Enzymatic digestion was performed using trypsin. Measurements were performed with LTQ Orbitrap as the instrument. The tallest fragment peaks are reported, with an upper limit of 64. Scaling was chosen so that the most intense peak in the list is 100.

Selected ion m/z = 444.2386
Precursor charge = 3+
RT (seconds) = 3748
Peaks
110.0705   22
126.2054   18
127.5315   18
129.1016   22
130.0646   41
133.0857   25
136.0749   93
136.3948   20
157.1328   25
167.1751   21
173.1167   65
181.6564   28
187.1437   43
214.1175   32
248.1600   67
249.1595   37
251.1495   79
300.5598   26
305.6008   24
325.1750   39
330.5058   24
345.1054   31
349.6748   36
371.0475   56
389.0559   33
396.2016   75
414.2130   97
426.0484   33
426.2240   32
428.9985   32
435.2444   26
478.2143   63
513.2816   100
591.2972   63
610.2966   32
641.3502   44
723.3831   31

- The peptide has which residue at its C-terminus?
  That is lysine (K).

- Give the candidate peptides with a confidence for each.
  #1 HLYVQVIDDTK	99%

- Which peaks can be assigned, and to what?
  248.1600 = y2, 478.2143 = y4, 591.2972 = y5, 251.1495 = b2, 414.2130 = b3, 513.2816 = b4, 129.1016 = y1-H2O, 396.2016 = b3-H2O, 723.3831 = b6-NH3, 110.0705 = immonium H, 136.0749 = immonium Y

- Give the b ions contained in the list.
  b2, b3 and b4.